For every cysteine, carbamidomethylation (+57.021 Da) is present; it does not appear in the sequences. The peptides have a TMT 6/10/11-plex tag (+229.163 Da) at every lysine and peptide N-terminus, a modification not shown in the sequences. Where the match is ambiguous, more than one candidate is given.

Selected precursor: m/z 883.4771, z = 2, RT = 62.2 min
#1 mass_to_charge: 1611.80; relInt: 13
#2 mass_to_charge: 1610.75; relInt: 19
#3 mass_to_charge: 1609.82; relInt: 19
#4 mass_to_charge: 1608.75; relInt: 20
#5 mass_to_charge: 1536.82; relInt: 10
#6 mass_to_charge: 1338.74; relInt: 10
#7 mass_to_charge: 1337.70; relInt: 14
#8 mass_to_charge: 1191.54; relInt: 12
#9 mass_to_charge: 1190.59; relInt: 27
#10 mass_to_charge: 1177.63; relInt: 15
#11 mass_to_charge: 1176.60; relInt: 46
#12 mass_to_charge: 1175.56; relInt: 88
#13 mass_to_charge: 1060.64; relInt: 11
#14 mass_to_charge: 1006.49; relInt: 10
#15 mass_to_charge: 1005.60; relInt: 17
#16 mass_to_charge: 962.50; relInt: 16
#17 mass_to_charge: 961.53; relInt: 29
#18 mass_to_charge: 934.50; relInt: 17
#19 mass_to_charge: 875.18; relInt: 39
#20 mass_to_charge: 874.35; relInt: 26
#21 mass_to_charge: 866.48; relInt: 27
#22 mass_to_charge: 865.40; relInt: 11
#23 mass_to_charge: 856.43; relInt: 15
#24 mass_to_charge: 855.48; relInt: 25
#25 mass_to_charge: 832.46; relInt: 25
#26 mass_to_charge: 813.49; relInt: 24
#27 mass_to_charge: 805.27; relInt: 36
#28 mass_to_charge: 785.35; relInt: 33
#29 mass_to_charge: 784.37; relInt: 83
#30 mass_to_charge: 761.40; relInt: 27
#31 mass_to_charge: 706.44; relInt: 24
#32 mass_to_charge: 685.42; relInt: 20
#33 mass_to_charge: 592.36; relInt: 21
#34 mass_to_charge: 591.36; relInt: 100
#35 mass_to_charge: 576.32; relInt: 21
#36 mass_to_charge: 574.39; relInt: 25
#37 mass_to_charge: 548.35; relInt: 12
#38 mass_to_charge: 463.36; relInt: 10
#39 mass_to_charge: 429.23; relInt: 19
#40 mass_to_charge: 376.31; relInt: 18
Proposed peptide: AQFGQAEVDQSK
Match confidence: 99%
Mass error: -0.9 ppm
Matched intensity: 64%
Precursor neutral mass: 1764.940 Da
Termini: one end was not made by the enzyme
Peak annotations: y3 = 591.36 | b9 = 1175.56 | b9+i = 1176.60 | y5 = 805.27 | b7 = 961.53 | y9 = 1190.59 | b5 = 761.40 | p-18(2+) = 874.35 | y3-17 = 574.39 | b6 = 832.46 | y4 = 706.44 | b3 = 576.32 | y3+i = 592.36 | b2 = 429.23 | y1 = 376.31 | y7 = 1005.60 | y6 = 934.50 | b7+i = 962.50 | y10 = 1337.70 | a3 = 548.35 | y9+i = 1191.54 | b8 = 1060.64 | y7+i = 1006.49 | y10+i = 1338.74 | y2 = 463.36

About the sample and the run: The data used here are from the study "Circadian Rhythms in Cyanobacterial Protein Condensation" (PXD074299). The biological material was derived from Synechococcus elongatus PCC 7942 = FACHB-805. Experimental condition: strain: PCC 7942; time: dawn; extract: insoluble pellet fraction. Digested with trypsin. Spectra were acquired by CID fragmentation; the instrument was Orbitrap Fusion Lumos. Fragment tolerance: 0.5 m/z.